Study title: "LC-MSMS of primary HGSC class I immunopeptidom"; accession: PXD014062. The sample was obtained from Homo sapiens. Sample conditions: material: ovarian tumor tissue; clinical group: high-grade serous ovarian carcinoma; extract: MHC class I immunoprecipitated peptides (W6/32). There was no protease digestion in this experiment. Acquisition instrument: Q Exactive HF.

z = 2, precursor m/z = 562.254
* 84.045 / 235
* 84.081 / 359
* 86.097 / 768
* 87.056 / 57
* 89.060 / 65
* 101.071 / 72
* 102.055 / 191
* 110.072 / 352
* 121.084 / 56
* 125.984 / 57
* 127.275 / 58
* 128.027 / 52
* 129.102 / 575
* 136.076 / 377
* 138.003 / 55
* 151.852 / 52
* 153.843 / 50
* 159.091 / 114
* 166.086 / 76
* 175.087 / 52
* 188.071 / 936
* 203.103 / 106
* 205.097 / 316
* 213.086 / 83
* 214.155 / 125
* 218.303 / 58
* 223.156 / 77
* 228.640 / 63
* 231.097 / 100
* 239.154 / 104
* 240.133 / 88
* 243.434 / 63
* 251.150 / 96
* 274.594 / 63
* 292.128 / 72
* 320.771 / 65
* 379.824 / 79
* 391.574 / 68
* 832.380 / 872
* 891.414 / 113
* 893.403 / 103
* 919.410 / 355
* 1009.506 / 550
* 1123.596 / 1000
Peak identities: y1 +W = 205.10, y2 +S = 292.13, y8 = 893.40, b2 +TE = 231.10, b8 = 832.38, b9 +S = 919.41, b2-H2O = 213.09, a2 = 203.10, a9 = 891.41, imm E-H2O = 84.05, imm E = 102.06, imm W = 159.09
Assignment: TEARATSDSW, 0.90
Elemental formula: C46H70N14O19
Intensity explained: 29%
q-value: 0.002
From protein: Mucin-16 (MUC16, Q8WXI7)
Neutral mass: 1122.493 Da